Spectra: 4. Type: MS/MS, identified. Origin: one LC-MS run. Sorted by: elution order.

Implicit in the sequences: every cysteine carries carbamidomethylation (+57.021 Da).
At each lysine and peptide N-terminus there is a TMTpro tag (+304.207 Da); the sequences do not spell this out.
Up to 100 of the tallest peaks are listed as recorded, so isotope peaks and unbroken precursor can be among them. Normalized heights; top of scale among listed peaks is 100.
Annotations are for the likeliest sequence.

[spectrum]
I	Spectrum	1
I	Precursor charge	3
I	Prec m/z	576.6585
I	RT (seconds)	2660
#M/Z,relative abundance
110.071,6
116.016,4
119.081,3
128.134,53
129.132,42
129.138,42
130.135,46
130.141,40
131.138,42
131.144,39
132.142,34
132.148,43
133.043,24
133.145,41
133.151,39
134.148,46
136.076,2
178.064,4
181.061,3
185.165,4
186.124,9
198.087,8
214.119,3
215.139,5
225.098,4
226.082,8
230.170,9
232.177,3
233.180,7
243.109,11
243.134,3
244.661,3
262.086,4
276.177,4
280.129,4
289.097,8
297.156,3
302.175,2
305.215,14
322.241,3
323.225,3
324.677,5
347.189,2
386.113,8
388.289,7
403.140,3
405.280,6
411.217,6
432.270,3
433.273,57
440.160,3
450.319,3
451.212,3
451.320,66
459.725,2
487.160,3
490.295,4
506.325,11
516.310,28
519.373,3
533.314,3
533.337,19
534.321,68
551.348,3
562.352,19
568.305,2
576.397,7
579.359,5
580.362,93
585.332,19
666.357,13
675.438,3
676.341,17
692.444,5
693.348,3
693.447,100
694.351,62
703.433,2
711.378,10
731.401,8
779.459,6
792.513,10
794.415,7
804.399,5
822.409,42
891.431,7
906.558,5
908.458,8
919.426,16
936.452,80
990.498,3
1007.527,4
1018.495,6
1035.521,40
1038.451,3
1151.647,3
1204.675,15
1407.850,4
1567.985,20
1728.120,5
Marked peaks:
451.320  y_1 +K
580.362  y_2 +E
693.447  y_3 +L
792.513  y_4 +V
906.558  y_5 +N
433.273  b_1 +Q
534.321  b_2 +T
694.351  b_3 +C
822.409  b_4 +Q
936.452  b_5 +N
1035.521  b_6 +V
562.352  y_2-H2O
675.438  y_3-H2O
516.310  b_2-H2O
676.341  b_3-H2O
804.399  b_4-H2O
919.426  b_5-NH3
1018.495  b_6-NH3
405.280  a_1
506.325  a_2
666.357  a_3
794.415  a_4
908.458  a_5
1007.527  a_6
186.124  internal-NV-CO
214.119  internal-NV
215.139  internal-LE-CO
243.109  internal-QN
243.134  internal-LE
262.086  internal-TC
289.097  internal-CQ
403.140  internal-CQN
133.043  immonium C(cam)
305.215  cleaved tag
128.134  tag reporter
129.132  tag reporter
129.138  tag reporter
130.135  tag reporter
130.141  tag reporter
131.138  tag reporter
131.144  tag reporter
132.142  tag reporter
132.148  tag reporter
133.145  tag reporter
133.151  tag reporter
134.148  tag reporter
Top hit: QTCQNVLEK
Certainty: 99%
Runners-up: none
Neutral mass: 1726.954 Da

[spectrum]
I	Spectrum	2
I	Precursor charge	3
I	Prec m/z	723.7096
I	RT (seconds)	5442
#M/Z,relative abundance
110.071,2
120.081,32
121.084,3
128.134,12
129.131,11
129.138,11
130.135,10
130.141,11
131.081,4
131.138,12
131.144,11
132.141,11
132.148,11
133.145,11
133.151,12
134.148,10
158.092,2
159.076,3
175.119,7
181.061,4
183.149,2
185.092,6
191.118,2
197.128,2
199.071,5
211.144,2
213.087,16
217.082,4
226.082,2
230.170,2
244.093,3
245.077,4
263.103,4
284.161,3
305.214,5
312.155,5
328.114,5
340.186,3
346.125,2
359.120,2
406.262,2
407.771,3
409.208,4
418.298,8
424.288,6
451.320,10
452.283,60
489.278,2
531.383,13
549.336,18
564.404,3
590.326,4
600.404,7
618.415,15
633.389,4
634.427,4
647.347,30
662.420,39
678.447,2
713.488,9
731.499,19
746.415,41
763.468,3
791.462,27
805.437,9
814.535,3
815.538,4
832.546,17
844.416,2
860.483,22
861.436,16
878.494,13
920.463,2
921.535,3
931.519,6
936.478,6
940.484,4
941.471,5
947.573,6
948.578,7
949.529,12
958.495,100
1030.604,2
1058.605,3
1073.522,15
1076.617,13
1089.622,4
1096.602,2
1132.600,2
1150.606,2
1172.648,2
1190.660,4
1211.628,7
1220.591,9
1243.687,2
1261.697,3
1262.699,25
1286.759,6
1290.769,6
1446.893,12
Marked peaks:
175.119  y_1 +R
489.278  y_4 +NSL
590.326  y_5 +T
647.347  y_6 +G
746.415  y_7 +V
861.436  y_8 +D
958.495  y_9 +P
1073.522  y_10 +D
1220.591  y_11 +F
452.283  b_1 +F
549.336  b_2 +P
662.420  b_3 +L
791.462  b_4 +E
878.494  b_5 +S
949.529  b_6 +A
1096.602  b_7 +F
1211.628  b_8 +D
158.092  y_1-NH3
844.416  y_8-NH3
940.484  y_9-H2O
941.471  y_9-NH3
860.483  b_5-H2O
931.519  b_6-H2O
424.288  a_1
634.427  a_3
763.468  a_4
921.535  a_6
131.081  internal-SA-CO
159.076  internal-SA
183.149  internal-PL-CO
185.092  internal-DP-CO
199.071  internal-ES-H2O
211.144  internal-PL
213.087  internal-DP
217.082  internal-ES
263.103  internal-FD
312.155  internal-PDV
328.114  internal-DPD
340.186  internal-PLE
120.081  immonium F
305.214  cleaved tag
128.134  tag reporter
129.131  tag reporter
129.138  tag reporter
130.135  tag reporter
130.141  tag reporter
131.138  tag reporter
131.144  tag reporter
132.141  tag reporter
132.148  tag reporter
133.145  tag reporter
133.151  tag reporter
134.148  tag reporter
121.084  immonium F M+1
Top hit: FPLESAFDPDVGTNSLR
Certainty: 99%
Runners-up: none
Neutral mass: 2168.107 Da

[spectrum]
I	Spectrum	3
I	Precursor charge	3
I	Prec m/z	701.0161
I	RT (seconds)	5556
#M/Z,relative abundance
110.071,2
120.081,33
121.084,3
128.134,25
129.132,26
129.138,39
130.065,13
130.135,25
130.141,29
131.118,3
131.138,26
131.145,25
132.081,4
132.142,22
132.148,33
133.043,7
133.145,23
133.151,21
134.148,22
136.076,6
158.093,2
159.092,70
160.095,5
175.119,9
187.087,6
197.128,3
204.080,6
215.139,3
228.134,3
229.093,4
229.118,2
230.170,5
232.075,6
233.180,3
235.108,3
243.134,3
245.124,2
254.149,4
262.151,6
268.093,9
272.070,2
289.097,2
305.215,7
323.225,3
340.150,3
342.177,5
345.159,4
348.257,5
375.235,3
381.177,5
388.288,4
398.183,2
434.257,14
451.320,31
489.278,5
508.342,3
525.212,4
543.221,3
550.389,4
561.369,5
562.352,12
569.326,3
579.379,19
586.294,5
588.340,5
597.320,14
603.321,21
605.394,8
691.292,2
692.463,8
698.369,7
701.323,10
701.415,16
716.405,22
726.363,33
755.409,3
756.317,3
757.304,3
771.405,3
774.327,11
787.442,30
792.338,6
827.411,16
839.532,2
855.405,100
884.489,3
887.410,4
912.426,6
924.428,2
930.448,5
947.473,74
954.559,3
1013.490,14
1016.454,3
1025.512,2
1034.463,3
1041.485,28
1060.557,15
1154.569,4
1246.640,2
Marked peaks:
175.119  y_1 +R
262.151  y_2 +S
375.235  y_3 +I
489.278  y_4 +N
603.321  y_5 +N
716.405  y_6 +I
787.442  y_7 +A
947.473  y_8 +C
1060.557  y_9 +I
1246.640  y_10 +W
434.257  b_1 +E
597.320  b_2 +Y
726.363  b_3 +E
855.405  b_4 +E
1041.485  b_5 +W
1154.569  b_6 +I
158.093  y_1-NH3
245.124  y_2-NH3
586.294  y_5-NH3
930.448  y_8-NH3
569.326  a_2
698.369  a_3
827.411  a_4
1013.490  a_5
204.080  internal-CA-CO
228.134  internal-IN
229.093  internal-NN
232.075  internal-CA
342.177  internal-INN
345.159  internal-ICA
133.043  immonium C(cam)
136.076  immonium Y
159.092  immonium W
305.215  cleaved tag
128.134  tag reporter
129.132  tag reporter
129.138  tag reporter
130.135  tag reporter
130.141  tag reporter
131.138  tag reporter
131.145  tag reporter
132.142  tag reporter
132.148  tag reporter
133.145  tag reporter
133.151  tag reporter
134.148  tag reporter
160.095  immonium W M+1
Top hit: EYEEWICAINNISR
Certainty: 99%
Runners-up: none
Neutral mass: 2100.026 Da

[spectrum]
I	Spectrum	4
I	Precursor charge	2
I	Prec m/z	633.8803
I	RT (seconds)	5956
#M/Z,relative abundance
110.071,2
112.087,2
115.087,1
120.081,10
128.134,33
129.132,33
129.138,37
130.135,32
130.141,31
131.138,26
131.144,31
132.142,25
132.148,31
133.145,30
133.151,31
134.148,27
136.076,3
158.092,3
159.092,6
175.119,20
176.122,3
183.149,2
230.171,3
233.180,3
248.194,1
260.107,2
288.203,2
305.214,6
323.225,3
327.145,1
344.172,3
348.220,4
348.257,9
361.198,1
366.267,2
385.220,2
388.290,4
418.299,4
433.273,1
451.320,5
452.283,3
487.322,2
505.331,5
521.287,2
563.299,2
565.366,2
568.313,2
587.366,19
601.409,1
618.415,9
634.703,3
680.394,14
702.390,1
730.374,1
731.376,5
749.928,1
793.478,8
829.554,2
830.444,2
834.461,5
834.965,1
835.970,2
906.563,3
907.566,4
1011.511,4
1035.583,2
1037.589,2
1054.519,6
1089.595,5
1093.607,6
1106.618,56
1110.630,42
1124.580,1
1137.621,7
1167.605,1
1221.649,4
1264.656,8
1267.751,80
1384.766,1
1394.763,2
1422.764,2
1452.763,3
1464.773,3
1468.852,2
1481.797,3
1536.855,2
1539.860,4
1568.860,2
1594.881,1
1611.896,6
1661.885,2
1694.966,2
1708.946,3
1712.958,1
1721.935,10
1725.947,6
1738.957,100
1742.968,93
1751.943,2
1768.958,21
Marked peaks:
175.119  y_1 +R
361.198  y_2 +W
587.366  y_4 +LL
702.390  y_5 +D
452.283  b_1 +F
565.366  b_2 +L
680.394  b_3 +D
793.478  b_4 +L
906.563  b_5 +L
158.092  y_1-NH3
344.172  y_2-NH3
112.087  immonium R-NH3
120.081  immonium F
159.092  immonium W
305.214  cleaved tag
128.134  tag reporter
129.132  tag reporter
129.138  tag reporter
130.135  tag reporter
130.141  tag reporter
131.138  tag reporter
131.144  tag reporter
132.142  tag reporter
132.148  tag reporter
133.145  tag reporter
133.151  tag reporter
134.148  tag reporter
176.122  y_1 M+1
Top hit: FLDLLWR
Certainty: 90%
Runners-up: none
Neutral mass: 1265.746 Da

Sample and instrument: Sample species: Rattus norvegicus. Sample conditions: material: hippocampus; time: aged (70 weeks old at start); tmt mix: ethanol gavage and water gavage rats; fraction: 2. Cleaved with trypsin. Analysis was carried out on Q Exactive HF.